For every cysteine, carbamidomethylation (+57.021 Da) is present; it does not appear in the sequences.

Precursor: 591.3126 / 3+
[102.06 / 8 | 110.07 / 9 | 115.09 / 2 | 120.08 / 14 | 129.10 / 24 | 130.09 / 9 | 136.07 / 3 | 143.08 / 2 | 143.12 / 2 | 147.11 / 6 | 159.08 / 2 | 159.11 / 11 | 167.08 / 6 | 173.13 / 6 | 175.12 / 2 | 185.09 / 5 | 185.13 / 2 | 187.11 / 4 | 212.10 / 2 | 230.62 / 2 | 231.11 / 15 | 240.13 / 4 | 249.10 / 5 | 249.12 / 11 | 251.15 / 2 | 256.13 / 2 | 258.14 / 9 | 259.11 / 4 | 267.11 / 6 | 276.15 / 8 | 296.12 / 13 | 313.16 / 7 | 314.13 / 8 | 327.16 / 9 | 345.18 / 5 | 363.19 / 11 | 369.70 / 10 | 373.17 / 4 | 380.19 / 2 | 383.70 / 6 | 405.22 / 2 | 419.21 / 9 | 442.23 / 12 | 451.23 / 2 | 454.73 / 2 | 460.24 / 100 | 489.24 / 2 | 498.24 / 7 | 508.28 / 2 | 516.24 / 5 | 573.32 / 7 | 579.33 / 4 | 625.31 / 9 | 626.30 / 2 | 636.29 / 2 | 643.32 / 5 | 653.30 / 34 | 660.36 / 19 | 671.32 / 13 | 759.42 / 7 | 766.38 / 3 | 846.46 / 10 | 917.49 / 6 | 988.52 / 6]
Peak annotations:
- 147.11: y(1)
- 276.15: y(2)
- 363.19: y(3)
- 460.24: y(4)
- 230.62: y(4)(2+)
- 573.32: y(5)
- 660.36: y(6)
- 759.42: y(7)
- 846.46: y(8)
- 917.49: y(9)
- 988.52: y(10)
- 405.22: b(3)
- 671.32: b(5)
- 129.10: y(1)-18
- 130.09: y(1)-17
- 258.14: y(2)-18
- 345.18: y(3)-18
- 442.23: y(4)-18
- 643.32: y(6)-17
- 259.11: b(2)-18
- 516.24: b(4)-18
- 653.30: b(5)-18
- 327.16: b(5)-18(2+)
- 766.38: b(6)-18
- 383.70: b(6)-18(2+)
- 419.21: b(7)-18(2+)
- 454.73: b(8)-18(2+)
- 498.24: b(9)-18(2+)
- 102.06: a(1)
- 249.12: a(2)
- 115.09: internal AA-28
- 143.08: internal AA
- 159.08: internal AS
- 159.11: internal SV-28
- 167.08: internal PS-18
- 185.09: internal PS
- 185.13: internal IA
- 187.11: internal SV
- 249.10: internal EH-18
- 251.15: internal HI
- 267.11: internal EH
- 296.12: internal PSE-18
- 314.13: internal PSE
- 380.19: internal EHI
- 451.23: internal EHIA
- 508.28: internal KEHI
- 110.07: Imm-H
- 120.08: Imm-F
Possible sequences: {"EFKEHIAASVSIPSEK": "99%"}
Mods: none
Monoisotopic mass: 1770.9152 Da
Mass error: +0.4 ppm
Bonds covered: 12 of 15
Order taken from the database: E1-K3, E4-H5

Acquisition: Sample: Homo sapiens. Digestion of the proteins employed trypsin. Ions fragmented via HCD.